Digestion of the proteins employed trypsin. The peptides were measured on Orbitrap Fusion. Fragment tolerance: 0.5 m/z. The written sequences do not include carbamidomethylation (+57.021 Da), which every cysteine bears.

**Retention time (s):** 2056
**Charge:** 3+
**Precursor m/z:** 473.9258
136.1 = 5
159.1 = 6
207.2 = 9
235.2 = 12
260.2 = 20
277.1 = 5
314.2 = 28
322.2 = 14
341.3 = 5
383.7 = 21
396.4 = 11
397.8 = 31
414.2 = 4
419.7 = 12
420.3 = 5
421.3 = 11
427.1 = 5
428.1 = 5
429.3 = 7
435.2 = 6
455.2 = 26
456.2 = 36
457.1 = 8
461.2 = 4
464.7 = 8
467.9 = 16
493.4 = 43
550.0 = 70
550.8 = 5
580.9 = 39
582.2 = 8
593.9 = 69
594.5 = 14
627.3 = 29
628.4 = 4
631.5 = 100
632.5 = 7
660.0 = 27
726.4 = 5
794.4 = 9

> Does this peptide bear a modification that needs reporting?
Nope.

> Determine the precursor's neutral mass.
A neutral mass of 1418.756 Da follows from (m/z − 1.00728) × 3.

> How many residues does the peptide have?
Length: 13 residues.

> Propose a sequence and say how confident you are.
TGYLFGGLVHDIK
Conf.: confident

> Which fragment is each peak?
631.5 [y11(2+)], 550.0 [y10(2+)], 493.4 [y9(2+)], 580.9 [b11(2+)], 660.0 [y12(2+)], 455.2 [b9(2+)], 260.2 [y2], 467.9 [p-H2O(3+)], 322.2 [b3], 419.7 [y8(2+)], 396.4 [b8-H2O(2+)], 421.3 [y11(3+)], 582.2 [b5], 159.1 [b2], 435.2 [b4], 136.1 [Y immonium]

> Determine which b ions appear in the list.
b2, b3, b4, b5, b9 and b11.

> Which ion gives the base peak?
The ion observed at m/z 631.5 is y11(2+). It represents the last 11 residues (YLFGGLVHDIK), charge 2+.